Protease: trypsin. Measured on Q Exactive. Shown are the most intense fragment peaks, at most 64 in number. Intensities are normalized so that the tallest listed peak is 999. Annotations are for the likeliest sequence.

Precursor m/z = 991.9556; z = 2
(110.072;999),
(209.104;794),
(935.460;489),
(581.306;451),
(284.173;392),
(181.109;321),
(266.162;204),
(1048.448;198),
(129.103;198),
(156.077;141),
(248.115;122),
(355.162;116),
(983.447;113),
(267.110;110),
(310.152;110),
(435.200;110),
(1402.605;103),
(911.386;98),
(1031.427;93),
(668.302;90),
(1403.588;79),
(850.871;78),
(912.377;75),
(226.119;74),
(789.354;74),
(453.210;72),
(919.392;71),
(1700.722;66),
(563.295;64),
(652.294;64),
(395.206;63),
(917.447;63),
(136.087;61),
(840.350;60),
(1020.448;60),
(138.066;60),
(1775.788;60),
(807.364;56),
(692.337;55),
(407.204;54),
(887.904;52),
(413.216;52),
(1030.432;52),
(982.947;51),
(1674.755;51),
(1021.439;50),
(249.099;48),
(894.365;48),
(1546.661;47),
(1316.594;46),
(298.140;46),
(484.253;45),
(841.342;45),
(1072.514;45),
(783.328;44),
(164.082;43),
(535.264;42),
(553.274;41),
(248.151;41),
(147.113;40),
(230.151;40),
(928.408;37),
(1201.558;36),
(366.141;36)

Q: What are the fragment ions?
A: 110.072 -> imm(H); 129.103 -> y1-H2O+; 147.113 -> y1+; 181.109 -> a2+; 209.104 -> b2+; 226.119 -> internal PQ; 230.151 -> internal TK; 249.099 -> internal EH-H2O; 266.162 -> y2-H2O+; 267.110 -> internal EH; 284.173 -> y2+; 298.140 -> internal EPA; 310.152 -> b3+; 355.162 -> internal PQE; 395.206 -> y3-H2O+; 413.216 -> y3+; 435.200 -> internal PAEH; 484.253 -> y4+; 535.264 -> b5-H2O+; 553.274 -> b5+; 563.295 -> y5-H2O+; 581.306 -> y5+; 652.294 -> internal PQEPAE; 668.302 -> b6+; 692.337 -> y6-H2O+; 887.904 -> y15++; 894.365 -> b8-NH3+; 911.386 -> b8+; 917.447 -> y8-H2O+; 935.460 -> y8+; 982.947 -> precursor-H2O++; 983.447 -> precursor-NH3++; 1020.448 -> a9+; 1030.432 -> b9-H2O+; 1031.427 -> b9-NH3+; 1048.448 -> b9+; 1072.514 -> y9+; 1201.558 -> y10+; 1402.605 -> b12+

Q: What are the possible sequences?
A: HATKDDNEHPQEPAEHK
Probability: 99%
Other possibilities: n/a

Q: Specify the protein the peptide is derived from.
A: Serpin family A member 1 (SERPINA1, A0A5F5PRE7), residues 36 to 52 (shared; other genes: 4).

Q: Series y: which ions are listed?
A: y1, y2, y3, y4, y5, y8, y9, y10 and y15.

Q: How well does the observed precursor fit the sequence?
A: Since the calculated m/z is 991.9512, the error works out to +4.4 ppm.

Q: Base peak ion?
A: The signal at m/z 110.072 corresponds to imm(H), namely the immonium ion of histidine.